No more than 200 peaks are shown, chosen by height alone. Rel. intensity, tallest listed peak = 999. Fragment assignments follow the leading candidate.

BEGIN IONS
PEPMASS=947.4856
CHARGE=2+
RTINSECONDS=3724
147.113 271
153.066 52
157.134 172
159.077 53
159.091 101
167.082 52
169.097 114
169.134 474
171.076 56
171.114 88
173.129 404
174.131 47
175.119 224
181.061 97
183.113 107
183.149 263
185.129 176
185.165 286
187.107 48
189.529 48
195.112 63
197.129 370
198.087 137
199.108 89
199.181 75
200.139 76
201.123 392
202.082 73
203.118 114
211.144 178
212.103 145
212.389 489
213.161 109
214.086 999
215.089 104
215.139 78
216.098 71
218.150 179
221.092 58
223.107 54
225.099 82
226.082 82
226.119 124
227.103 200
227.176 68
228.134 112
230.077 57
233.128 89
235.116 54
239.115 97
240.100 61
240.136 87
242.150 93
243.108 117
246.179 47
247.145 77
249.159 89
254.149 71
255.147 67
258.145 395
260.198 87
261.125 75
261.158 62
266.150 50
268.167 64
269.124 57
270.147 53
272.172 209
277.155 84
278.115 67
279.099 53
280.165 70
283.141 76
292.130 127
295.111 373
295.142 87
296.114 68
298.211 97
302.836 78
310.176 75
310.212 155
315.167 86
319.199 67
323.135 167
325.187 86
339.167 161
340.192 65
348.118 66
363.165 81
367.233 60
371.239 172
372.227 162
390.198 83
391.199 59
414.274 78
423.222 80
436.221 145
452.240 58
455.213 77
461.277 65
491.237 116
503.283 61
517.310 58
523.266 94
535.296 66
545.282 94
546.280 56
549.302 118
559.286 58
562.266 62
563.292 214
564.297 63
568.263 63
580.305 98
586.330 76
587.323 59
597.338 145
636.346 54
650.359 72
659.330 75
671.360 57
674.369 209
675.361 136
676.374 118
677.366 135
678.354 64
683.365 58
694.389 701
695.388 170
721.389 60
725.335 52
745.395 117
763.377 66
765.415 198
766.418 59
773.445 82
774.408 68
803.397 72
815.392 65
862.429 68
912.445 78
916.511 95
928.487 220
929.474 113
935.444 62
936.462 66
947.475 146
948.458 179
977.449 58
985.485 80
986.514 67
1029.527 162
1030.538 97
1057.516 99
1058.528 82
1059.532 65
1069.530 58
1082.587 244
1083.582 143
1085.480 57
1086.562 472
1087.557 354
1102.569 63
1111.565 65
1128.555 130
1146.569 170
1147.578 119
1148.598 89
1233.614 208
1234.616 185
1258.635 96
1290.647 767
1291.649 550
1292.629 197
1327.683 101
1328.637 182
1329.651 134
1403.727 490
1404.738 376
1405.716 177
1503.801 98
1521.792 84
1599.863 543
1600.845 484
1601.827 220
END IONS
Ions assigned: 175.12 y1, 272.17 y2, 371.24 y3, 597.34 y5, 694.39 y6, 765.42 y7, 928.49 y8, 1029.53 y9, 1086.56 y10, 1233.61 y11, 1290.65 y12, 1403.73 y13, 1599.86 y15, 295.11 b2, 491.24 b4, 255.15 y2-NH3, 580.31 y5-NH3, 676.37 y6-H2O, 677.37 y6-NH3, 1069.53 y10-NH3, 947.48 parent^2, 266.15 int APP, 310.21 int PVL, 363.17 int GFGT, 367.23 int PVLG, 423.22 int PPEV, 296.11 b2 13C, 695.39 y6 13C, 766.42 y7 13C, 1030.54 y9 13C, 1087.56 y10 13C, 1234.62 y11 13C, 1291.65 y12 13C, 1404.74 y13 13C
Matches:
1. FM[Oxidation]PVLGFGTYAPPEVPR (prob. 99%)
Modified residues: oxidation on M2
Formula: C90H132N20O23S
Monoisotopic mass: 1892.9495 Da
Precursor mass error: +3.8 ppm
Bonds covered: 13 of 16
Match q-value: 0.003
Precursor neutral mass: 1892.957 Da
Residues whose order the peaks leave open: F1-M2, P3-V4, P13-E14

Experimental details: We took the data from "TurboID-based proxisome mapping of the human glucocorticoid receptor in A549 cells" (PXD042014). In terms of species, the sample is from Homo sapiens. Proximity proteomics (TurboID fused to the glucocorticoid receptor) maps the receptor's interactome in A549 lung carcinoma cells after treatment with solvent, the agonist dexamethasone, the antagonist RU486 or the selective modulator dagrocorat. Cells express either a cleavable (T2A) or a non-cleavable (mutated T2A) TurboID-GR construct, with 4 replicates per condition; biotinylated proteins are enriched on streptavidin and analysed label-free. Proteolysis: trypsin. Mass spectrometer Q Exactive HF, fragmentation HCD.